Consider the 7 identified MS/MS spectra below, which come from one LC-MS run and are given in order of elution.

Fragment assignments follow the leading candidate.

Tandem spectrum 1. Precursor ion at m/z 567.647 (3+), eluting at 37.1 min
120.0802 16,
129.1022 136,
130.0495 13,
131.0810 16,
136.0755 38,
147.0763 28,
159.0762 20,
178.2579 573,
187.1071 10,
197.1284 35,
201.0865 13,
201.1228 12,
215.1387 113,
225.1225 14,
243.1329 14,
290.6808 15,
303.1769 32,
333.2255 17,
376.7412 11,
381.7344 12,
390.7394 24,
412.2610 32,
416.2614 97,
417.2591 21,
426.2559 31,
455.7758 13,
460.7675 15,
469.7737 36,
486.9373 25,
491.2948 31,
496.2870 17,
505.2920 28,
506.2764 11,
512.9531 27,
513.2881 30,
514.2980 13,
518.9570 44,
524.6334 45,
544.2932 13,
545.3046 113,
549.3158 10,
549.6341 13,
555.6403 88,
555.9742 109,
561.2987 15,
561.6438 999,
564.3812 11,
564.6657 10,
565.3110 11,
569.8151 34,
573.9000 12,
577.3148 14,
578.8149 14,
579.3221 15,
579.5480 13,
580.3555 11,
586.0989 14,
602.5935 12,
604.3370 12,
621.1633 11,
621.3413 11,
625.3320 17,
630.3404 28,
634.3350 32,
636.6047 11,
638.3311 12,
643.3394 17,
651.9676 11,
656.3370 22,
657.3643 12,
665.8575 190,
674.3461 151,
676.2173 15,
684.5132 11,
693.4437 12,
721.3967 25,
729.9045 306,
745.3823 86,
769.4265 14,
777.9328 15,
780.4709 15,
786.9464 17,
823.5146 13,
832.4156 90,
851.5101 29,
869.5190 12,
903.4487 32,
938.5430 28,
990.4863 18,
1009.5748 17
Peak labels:
y1 147.0763
y2 303.1769
y3 416.2614
y4 545.3046
y5 674.3461
y6 745.3823
y7 832.4156
y8 903.4487
y9 990.4863
y11²⁺ 630.3404
y12²⁺ 665.8575
y13²⁺ 729.9045
y13³⁺ 486.9373
y14³⁺ 524.6334
b2 243.1329
b8 869.5190
b10²⁺ 514.2980
b11²⁺ 578.8149
b12²⁺ 643.3394
b14²⁺ 777.9328
y1-NH3 130.0495
y5-H2O 656.3370
y13-NH3²⁺ 721.3967
b2-H2O 225.1225
b5-H2O 580.3555
b5-H2O²⁺ 290.6808
b6-H2O 693.4437
b7-H2O 780.4709
b7-H2O²⁺ 390.7394
b8-H2O 851.5101
b8-H2O²⁺ 426.2559
b9-H2O 938.5430
b9-H2O²⁺ 469.7737
b10-H2O 1009.5748
b10-H2O²⁺ 505.2920
b11-H2O²⁺ 569.8151
b12-H2O²⁺ 634.3350
b14-NH3²⁺ 769.4265
a2 215.1387
prec-H2O³⁺ 561.6438
SA-CO internal 131.0810
SA internal 159.0762
AE internal 201.0865
IS internal 201.1228
b11²⁺ M+1 579.3221
Peptide matches:
* ELKARISASAEELRQ, 0.99
Modifications: none
Intensity explained: 65%
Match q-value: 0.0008

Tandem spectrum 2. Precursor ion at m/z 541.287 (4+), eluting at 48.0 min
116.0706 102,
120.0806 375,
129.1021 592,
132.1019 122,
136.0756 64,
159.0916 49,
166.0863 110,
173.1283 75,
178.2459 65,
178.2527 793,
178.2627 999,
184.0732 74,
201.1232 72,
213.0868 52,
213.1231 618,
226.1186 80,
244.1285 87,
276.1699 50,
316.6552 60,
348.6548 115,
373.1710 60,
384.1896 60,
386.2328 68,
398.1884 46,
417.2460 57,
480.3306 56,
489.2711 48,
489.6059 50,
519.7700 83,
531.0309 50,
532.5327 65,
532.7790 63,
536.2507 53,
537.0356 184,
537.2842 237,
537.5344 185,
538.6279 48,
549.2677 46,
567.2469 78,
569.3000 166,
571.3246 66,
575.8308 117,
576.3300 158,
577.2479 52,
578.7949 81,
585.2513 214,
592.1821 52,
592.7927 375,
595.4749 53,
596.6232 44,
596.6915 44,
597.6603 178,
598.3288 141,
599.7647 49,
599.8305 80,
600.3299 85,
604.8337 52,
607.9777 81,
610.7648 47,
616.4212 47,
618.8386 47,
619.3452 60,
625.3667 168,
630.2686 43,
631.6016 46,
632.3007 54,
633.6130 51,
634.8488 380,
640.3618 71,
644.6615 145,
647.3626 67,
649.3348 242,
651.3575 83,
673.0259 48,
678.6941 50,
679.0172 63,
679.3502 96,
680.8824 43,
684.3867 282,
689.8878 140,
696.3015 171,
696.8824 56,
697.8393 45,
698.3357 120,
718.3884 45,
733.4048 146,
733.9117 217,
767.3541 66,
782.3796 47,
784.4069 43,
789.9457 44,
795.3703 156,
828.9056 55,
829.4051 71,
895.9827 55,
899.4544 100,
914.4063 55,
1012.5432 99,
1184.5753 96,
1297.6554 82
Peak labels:
y1 132.1019
y8 899.4544
y9 1012.5432
y12²⁺ 634.8488
y13²⁺ 684.3867
y14²⁺ 733.9117
y15³⁺ 538.6279
b2 276.1699
b5 549.2677
b6 696.3015
b6²⁺ 348.6548
b7 795.3703
b7²⁺ 398.1884
b18³⁺ 644.6615
b6-CH4SO 632.3007
prec-NH3⁴⁺ 537.0356
F immonium 120.0806
prec-NH3⁴⁺ M+1 537.2842
prec-NH3⁴⁺ M+2 537.5344
Peptide matches:
* FKGSEM(ox)VVAGKLQDRGPDVL, 0.90
Modifications: oxidation on M6
Intensity explained: 25%
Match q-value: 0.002

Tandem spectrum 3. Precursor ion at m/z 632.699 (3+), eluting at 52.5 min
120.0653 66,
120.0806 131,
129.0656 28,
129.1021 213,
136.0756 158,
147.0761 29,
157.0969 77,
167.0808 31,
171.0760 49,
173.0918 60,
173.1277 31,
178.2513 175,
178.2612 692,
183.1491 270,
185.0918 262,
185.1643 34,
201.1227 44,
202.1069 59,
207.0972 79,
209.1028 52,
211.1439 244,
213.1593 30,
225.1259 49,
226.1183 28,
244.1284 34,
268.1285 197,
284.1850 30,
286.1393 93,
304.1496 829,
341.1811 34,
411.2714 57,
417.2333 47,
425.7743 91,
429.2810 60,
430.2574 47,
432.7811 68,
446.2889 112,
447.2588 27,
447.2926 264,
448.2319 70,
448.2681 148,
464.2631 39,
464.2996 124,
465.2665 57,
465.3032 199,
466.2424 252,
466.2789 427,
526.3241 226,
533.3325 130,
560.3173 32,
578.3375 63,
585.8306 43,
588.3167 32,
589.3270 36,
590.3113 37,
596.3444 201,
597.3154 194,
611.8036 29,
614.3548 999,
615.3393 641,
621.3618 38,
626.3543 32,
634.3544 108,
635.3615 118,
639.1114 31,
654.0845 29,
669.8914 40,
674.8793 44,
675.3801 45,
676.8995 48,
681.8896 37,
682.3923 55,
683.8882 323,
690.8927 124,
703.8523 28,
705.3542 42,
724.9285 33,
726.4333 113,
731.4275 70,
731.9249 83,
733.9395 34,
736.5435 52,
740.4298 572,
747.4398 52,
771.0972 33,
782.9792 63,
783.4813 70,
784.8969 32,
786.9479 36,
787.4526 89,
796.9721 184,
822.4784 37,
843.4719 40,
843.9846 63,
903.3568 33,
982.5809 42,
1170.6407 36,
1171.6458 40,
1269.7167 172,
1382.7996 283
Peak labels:
y1 120.0653
y2 207.0972
y3 304.1496
y4 417.2333
y16²⁺ 843.4719
b2 211.1439
b8 822.4784
b12²⁺ 634.3544
b13²⁺ 690.8927
b14²⁺ 740.4298
b15²⁺ 796.9721
y3-H2O 286.1393
b13-H2O²⁺ 681.8896
b14-H2O²⁺ 731.4275
a2 183.1491
b13-H2O²⁺ M+1 682.3923
b14-H2O²⁺ M+1 731.9249
Peptide matches:
* LPPSGRITKTESLVIPST, 0.99
Modifications: none
Intensity explained: 24%
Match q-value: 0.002

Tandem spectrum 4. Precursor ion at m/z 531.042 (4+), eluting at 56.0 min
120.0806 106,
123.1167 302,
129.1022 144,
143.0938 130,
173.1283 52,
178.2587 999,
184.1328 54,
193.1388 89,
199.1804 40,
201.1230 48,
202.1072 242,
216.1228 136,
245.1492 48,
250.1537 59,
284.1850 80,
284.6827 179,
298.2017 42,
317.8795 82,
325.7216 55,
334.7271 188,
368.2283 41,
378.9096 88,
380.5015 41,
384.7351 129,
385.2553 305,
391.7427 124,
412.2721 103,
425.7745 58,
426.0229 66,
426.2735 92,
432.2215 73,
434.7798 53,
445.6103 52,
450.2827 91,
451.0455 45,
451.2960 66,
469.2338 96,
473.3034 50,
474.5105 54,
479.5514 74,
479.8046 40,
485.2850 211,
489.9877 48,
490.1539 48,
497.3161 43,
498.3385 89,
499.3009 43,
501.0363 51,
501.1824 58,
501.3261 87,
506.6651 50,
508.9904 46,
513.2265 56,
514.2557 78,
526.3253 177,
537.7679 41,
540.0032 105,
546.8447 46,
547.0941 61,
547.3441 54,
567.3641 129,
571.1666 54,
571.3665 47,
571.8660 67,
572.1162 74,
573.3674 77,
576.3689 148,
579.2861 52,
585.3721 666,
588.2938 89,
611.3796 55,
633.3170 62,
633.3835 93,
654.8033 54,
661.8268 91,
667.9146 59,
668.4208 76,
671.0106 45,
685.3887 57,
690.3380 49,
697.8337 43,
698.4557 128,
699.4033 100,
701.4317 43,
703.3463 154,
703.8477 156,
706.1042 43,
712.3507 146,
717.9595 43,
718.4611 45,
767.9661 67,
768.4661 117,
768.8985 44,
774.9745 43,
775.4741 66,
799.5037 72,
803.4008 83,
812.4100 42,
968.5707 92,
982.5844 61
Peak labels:
y3 385.2553
y4 498.3385
y5 585.3721
y6 698.4557
y7 799.5037
b9²⁺ 537.7679
b10²⁺ 588.2938
b11²⁺ 661.8268
b12²⁺ 712.3507
b13²⁺ 768.8985
b14²⁺ 812.4100
y3-NH3 368.2283
y5-H2O 567.3641
y5-H2O²⁺ 284.1850
y7-NH3²⁺ 391.7427
b10-H2O²⁺ 579.2861
b12-H2O²⁺ 703.3463
b14-H2O²⁺ 803.4008
F immonium 120.0806
b12-H2O²⁺ M+1 703.8477
Peptide matches:
* ATTKDTYRHTFTLSLPRL, 0.90
Modifications: none
Intensity explained: 27%
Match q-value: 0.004

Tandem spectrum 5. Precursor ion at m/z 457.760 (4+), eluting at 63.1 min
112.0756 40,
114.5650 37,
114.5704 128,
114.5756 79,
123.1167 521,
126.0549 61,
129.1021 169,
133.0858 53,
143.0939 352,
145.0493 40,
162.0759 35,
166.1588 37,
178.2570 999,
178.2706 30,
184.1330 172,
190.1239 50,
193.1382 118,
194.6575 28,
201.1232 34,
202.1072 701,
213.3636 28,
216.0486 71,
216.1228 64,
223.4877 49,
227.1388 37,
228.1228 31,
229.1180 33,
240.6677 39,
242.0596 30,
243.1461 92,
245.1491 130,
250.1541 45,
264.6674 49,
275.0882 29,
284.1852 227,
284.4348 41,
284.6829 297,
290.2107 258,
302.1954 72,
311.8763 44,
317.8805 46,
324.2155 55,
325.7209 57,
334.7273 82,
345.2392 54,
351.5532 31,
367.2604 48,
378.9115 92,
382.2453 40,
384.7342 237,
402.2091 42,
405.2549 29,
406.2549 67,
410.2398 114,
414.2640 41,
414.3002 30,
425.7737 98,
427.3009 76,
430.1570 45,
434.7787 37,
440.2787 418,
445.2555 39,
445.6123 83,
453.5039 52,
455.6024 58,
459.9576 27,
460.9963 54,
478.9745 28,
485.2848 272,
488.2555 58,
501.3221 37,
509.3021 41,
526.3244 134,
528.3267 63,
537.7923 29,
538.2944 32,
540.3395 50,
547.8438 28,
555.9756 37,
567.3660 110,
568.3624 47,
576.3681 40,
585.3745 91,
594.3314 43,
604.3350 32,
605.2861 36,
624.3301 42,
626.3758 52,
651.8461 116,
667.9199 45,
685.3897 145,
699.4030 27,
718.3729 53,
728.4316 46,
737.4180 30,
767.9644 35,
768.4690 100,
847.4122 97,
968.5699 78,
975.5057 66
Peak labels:
y5 605.2861
y6 718.3729
y7 847.4122
y8 975.5057
y8²⁺ 488.2555
y9²⁺ 537.7923
y10²⁺ 594.3314
y11²⁺ 651.8461
y2-H2O 201.1232
b4-NH3 410.2398
b5-NH3 509.3021
b6-NH3 624.3301
b7-NH3 737.4180
prec-NH3⁴⁺ 453.5039
y9²⁺ M+1 538.2944
Peptide matches:
* QGKIVDLVKELDRDTV, 0.90
Modifications: none
Intensity explained: 9%
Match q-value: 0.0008

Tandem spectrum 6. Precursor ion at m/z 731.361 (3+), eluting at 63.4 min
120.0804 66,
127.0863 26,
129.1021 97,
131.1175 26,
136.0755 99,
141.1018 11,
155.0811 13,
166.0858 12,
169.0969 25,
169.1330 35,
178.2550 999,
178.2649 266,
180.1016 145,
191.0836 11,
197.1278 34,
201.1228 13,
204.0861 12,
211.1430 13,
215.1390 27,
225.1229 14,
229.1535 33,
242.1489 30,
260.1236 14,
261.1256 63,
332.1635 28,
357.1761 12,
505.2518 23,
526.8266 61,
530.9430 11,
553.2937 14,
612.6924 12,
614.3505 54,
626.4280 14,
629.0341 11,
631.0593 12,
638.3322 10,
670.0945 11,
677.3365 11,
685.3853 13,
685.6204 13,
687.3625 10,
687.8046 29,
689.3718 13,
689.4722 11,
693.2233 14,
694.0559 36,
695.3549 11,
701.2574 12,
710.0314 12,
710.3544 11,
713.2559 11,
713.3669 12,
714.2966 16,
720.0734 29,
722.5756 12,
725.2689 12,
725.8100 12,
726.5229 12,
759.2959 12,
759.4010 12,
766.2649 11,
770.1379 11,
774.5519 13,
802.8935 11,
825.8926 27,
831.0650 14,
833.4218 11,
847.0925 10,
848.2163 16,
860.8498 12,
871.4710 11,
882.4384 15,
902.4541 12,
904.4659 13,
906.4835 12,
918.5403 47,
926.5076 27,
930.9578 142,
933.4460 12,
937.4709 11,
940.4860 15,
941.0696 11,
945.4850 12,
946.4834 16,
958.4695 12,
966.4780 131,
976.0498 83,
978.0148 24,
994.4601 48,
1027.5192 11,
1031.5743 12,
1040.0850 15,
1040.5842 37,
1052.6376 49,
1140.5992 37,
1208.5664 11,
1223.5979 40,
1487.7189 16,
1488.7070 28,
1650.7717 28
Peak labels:
y8 994.4601
y10 1223.5979
y12 1487.7189
y13 1650.7717
y13²⁺ 825.8926
y14²⁺ 882.4384
y15²⁺ 930.9578
y16²⁺ 966.4780
b2 261.1256
b3 332.1635
b2-CH4SO 197.1278
b6-H2O 687.3625
prec-CH4SO³⁺ 710.0314
F immonium 120.0804
Y immonium 136.0755
Peptide matches:
* LM(ox)APIYTYTKNFRLSQDD, 0.90
Modifications: oxidation on M2
Intensity explained: 20%
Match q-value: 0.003

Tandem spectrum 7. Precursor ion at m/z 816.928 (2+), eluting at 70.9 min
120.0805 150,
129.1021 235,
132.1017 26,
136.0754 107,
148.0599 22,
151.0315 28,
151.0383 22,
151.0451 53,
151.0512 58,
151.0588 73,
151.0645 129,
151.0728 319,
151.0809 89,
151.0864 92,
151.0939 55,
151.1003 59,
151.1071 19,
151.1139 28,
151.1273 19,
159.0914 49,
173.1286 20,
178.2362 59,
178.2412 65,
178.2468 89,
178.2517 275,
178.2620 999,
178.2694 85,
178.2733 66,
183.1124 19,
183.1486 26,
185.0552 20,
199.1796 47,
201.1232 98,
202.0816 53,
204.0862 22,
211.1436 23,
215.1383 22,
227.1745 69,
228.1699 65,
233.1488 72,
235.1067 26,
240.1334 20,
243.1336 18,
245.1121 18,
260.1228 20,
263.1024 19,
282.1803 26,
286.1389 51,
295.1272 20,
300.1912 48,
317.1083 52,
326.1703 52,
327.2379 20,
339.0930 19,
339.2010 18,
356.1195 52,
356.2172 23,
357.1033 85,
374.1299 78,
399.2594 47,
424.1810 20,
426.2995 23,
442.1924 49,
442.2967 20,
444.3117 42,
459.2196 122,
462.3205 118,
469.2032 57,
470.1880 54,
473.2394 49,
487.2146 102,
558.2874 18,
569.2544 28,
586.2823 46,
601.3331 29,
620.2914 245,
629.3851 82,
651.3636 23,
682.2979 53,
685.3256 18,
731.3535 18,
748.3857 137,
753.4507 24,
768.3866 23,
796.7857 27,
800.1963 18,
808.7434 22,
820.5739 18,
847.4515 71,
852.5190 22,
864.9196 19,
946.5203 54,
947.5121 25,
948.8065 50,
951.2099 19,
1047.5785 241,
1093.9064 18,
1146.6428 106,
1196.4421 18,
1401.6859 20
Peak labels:
y1 148.0599
y2 295.1272
y5 620.2914
y6 748.3857
y7 847.4515
y8 946.5203
y9 1047.5785
y10 1146.6428
b2 202.0816
b3 317.1083
b4 374.1299
b5 487.2146
b6 586.2823
y6-NH3 731.3535
b2-NH3 185.0552
b4-H2O 356.1195
b4-NH3 357.1033
b5-H2O 469.2032
b5-NH3 470.1880
b6-NH3 569.2544
b8-H2O 768.3866
a5 459.2196
a6 558.2874
VTV-H2O internal 282.1803
DGL internal 286.1389
VTV internal 300.1912
PID internal 326.1703
VVK internal 327.2379
VTVV internal 399.2594
PIDF internal 473.2394
F immonium 120.0805
Peptide matches:
* SNDGLVTVVKPIDFE, 0.99
Modifications: none
Intensity explained: 32%
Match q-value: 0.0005

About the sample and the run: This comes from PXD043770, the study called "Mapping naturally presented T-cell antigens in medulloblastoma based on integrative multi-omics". Sample: Homo sapiens. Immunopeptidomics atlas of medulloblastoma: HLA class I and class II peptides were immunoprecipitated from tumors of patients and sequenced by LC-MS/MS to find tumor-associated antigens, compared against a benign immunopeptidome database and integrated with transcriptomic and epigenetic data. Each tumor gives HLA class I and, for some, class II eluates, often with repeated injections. The sample: material: brain tumor tissue; clinical group: medulloblastoma; extract: HLA class II immunoprecipitation (Tü39 and L243). Enzyme: none (no digestion step). Setup: Orbitrap Fusion Lumos, HCD.